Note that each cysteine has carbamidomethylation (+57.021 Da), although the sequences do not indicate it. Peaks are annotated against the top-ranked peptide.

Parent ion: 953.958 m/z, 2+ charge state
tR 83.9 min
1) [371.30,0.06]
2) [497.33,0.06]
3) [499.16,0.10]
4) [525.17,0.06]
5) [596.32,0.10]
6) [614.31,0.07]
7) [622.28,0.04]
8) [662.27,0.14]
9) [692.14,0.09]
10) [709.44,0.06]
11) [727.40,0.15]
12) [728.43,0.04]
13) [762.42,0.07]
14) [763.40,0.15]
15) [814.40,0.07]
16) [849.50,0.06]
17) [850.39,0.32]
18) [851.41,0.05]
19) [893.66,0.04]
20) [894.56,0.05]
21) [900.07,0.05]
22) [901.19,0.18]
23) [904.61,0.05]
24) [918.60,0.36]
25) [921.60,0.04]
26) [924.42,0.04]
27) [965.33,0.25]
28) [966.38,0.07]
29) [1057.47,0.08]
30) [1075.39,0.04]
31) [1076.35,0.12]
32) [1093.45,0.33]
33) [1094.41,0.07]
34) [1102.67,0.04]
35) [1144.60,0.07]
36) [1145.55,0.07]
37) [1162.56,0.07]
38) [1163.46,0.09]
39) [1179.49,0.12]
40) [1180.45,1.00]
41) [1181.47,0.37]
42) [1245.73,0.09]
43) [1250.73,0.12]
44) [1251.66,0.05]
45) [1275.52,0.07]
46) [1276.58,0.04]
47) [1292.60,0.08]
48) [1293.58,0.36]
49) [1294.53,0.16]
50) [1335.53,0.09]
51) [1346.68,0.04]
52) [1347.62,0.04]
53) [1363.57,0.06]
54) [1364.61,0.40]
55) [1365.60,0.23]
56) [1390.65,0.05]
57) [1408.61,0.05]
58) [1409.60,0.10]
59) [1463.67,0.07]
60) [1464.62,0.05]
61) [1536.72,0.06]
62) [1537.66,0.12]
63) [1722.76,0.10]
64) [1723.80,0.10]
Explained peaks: y3+ +GER[Label:13C(6)15N(4)] at 371.30, y4+ +Q at 499.16, y5+ +Y at 662.27, y6+ +T at 763.40, y7+ +S at 850.39, y8+ +D at 965.33, y9+ +Q at 1093.45, y10+ +S at 1180.45, y11+ +L at 1293.58, y12+ +A at 1364.61, y13+ +V at 1463.67, b6+ at 614.31, b7+ +L at 727.40, b8+ +S at 814.40, b10+ +QD at 1057.47, b11+ +S at 1144.60, b12+ +T at 1245.73, b13+ +Y at 1408.61, b14+ +Q at 1536.72, b16+ +GE at 1722.76, y9-H2O+ at 1075.39, y9-NH3+ at 1076.35, y10-H2O+ at 1162.56, y10-NH3+ at 1163.46, y11-H2O+ at 1275.52, y12-H2O+ at 1346.68, b5-H2O+ at 525.17, b6-H2O+ at 596.32, b7-H2O+ at 709.44, b9-H2O+ at 924.42, b13-H2O+ at 1390.65, b7+ isotope at 728.43, y7+ isotope at 851.41, y8+ isotope at 966.38, y9+ isotope at 1094.41, y10+ isotope at 1181.47, y11+ isotope at 1294.53, y12+ isotope at 1365.60, y13+ isotope at 1464.62, b16+ isotope at 1723.80
Best match: SQIDVALSQDSTYQGER[Label:13C(6)15N(4)] (prob. 99%)
Mods: a heavy SILAC label on R17 | Calculated monoisotopic mass: 1905.8944 Da | Explained intensity: 74% | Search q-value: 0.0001 | Source protein: Regulator of nonsense transcripts 1 (UPF1, Q92900) | Position in protein: 1100-1116 | Protein's organism: Homo sapiens | Precursor neutral mass: 1905.901 Da | Residues the ladder does not order: S1-D4, G15-E16

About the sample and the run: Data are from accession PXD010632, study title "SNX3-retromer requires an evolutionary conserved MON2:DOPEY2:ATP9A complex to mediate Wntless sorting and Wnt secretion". The material is from Homo sapiens. Sample details: strain: RPE-1; material: cell lysate; extract: GFP nanotrap immunoprecipitation; silac channels: GFP (light), GFP-SNX3 (medium), GFP-SNX12 (heavy). Enzymatic digestion was performed using trypsin. Acquisition: CID on LTQ Orbitrap Velos. Fragment masses are of low resolution, good to about 0.5 m/z.